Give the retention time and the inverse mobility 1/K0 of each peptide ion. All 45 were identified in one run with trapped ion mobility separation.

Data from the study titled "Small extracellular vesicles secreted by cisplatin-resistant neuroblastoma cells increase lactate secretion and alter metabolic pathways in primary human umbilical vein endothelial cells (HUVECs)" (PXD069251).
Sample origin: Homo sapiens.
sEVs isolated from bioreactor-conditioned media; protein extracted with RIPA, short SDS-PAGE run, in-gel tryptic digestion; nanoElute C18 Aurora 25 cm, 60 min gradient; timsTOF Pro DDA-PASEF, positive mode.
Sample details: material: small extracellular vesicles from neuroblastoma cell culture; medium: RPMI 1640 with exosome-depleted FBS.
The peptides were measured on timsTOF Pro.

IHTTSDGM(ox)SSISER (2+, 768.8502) RT 9.9 min; 1/K0 = 1.013
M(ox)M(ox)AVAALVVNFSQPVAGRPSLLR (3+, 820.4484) RT 44.7 min; 1/K0 = 1.081
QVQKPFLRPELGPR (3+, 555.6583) RT 20.5 min; 1/K0 = 0.846
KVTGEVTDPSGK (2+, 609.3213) RT 9.5 min; 1/K0 = 0.923
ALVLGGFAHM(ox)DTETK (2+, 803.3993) RT 26.0 min; 1/K0 = 1.128
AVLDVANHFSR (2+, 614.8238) RT 23.9 min; 1/K0 = 0.942
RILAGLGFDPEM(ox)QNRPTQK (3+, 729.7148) RT 25.9 min; 1/K0 = 0.914
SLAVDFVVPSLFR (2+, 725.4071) RT 55.5 min; 1/K0 = 0.990
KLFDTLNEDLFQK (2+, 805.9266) RT 39.5 min; 1/K0 = 1.069
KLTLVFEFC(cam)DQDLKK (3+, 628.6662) RT 35.7 min; 1/K0 = 0.916
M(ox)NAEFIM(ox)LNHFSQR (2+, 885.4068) RT 28.8 min; 1/K0 = 1.144
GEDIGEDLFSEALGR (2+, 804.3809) RT 47.2 min; 1/K0 = 1.047
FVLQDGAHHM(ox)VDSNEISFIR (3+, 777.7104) RT 32.3 min; 1/K0 = 0.982
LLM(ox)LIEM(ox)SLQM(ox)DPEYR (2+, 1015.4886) RT 43.2 min; 1/K0 = 1.190
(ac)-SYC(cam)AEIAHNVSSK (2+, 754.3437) RT 19.4 min; 1/K0 = 1.029
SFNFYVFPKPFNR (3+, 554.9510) RT 43.3 min; 1/K0 = 0.863
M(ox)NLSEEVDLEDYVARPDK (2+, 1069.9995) RT 34.9 min; 1/K0 = 1.196
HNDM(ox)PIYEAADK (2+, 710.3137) RT 13.0 min; 1/K0 = 0.962
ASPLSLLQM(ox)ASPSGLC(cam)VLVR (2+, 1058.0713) RT 54.6 min; 1/K0 = 1.201
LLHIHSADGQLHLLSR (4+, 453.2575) RT 25.5 min; 1/K0 = 0.826
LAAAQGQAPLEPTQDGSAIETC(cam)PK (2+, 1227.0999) RT 27.0 min; 1/K0 = 1.228
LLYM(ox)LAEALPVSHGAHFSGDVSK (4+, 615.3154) RT 37.9 min; 1/K0 = 0.901
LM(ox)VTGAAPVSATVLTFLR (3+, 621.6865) RT 53.3 min; 1/K0 = 0.979
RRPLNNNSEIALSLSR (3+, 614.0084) RT 20.4 min; 1/K0 = 0.843
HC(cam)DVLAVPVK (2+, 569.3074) RT 20.6 min; 1/K0 = 0.900
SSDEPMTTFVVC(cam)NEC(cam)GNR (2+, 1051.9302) RT 24.6 min; 1/K0 = 1.150
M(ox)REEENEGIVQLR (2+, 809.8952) RT 18.4 min; 1/K0 = 1.041
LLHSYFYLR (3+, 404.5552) RT 29.8 min; 1/K0 = 0.749
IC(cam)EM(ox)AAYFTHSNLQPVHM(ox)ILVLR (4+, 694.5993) RT 38.4 min; 1/K0 = 0.938
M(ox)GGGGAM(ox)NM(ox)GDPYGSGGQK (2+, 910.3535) RT 9.9 min; 1/K0 = 1.055
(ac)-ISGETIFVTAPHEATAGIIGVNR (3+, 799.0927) RT 44.6 min; 1/K0 = 1.078
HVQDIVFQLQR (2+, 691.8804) RT 29.9 min; 1/K0 = 0.988
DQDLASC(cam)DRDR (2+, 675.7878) RT 9.7 min; 1/K0 = 0.946
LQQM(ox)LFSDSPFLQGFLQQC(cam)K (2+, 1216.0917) RT 54.1 min; 1/K0 = 1.286
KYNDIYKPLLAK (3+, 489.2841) RT 22.0 min; 1/K0 = 0.844
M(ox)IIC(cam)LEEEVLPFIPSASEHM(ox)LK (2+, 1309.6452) RT 50.7 min; 1/K0 = 1.358
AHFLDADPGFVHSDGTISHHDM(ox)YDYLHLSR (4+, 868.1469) RT 32.5 min; 1/K0 = 1.055
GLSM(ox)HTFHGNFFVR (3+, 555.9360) RT 24.2 min; 1/K0 = 0.849
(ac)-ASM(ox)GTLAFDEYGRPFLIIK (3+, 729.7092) RT 51.7 min; 1/K0 = 0.976
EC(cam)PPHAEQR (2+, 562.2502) RT 8.6 min; 1/K0 = 0.843
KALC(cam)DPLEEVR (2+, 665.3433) RT 24.1 min; 1/K0 = 0.968
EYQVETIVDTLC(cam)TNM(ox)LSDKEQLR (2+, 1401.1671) RT 42.5 min; 1/K0 = 1.397
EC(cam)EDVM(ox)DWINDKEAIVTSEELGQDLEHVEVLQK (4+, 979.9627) RT 53.2 min; 1/K0 = 1.168
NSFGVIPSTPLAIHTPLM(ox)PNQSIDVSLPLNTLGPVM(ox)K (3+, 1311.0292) RT 55.1 min; 1/K0 = 1.143
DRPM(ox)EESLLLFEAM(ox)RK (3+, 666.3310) RT 30.5 min; 1/K0 = 0.941